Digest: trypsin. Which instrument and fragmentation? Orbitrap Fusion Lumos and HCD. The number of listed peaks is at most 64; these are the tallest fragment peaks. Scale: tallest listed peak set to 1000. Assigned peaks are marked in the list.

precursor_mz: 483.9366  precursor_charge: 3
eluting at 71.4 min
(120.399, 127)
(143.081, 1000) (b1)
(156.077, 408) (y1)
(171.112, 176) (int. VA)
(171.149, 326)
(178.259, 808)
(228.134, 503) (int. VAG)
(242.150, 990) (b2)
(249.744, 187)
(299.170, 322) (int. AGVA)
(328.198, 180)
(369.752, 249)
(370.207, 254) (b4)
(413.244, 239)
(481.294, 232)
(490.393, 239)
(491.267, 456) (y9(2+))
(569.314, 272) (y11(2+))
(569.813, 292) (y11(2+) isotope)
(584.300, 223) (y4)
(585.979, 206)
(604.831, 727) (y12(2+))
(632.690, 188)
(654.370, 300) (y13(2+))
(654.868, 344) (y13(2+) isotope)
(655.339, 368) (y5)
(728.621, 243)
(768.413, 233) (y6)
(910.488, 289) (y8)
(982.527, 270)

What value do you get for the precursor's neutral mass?
It is 1448.788 Da, since (m/z − 1.00728) × 3 gives that value.

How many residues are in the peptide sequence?
Residue count: 14.

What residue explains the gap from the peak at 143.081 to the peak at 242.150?
Delta = 99.069; match: valine (V) (residue mass 99.068).

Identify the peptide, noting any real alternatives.
[+43.0058]-VVAGVAAALAHKYH (probable, 85%)

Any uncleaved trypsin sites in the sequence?
1; cleavage was missed after K12.

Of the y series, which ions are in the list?
y1, y4, y5, y6, y8, y9, y11, y12 and y13.